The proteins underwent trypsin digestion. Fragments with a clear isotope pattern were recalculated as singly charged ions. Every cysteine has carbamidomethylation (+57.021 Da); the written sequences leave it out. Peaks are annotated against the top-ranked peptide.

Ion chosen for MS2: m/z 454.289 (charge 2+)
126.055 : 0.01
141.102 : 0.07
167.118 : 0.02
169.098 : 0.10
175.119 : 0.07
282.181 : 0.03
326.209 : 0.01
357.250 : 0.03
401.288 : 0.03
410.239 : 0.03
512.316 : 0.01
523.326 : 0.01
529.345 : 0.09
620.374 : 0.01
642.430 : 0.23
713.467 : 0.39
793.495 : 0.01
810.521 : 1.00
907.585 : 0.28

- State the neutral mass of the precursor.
  The value is 906.563 Da, the product of (m/z − 1.00728) and 2.

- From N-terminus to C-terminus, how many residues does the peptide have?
  8 residues in total.

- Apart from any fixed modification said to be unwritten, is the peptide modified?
  No, nothing to report.

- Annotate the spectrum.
  175.119 (y1 +R) | 401.288 (y3 +LL) | 529.345 (y4 +Q) | 642.430 (y5 +L) | 713.467 (y6 +A) | 810.521 (y7 +P) | 620.374 (b6) | 512.316 (y4-NH3) | 793.495 (y7-NH3) | 167.118 (a2) | 141.102 (internal-PA-CO) | 169.098 (internal-PA) | 282.181 (internal-PAL) | 410.239 (internal-PALQ) | 523.326 (internal-PALQL)

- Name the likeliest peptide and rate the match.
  {"PPALQLLR": "almost certain"}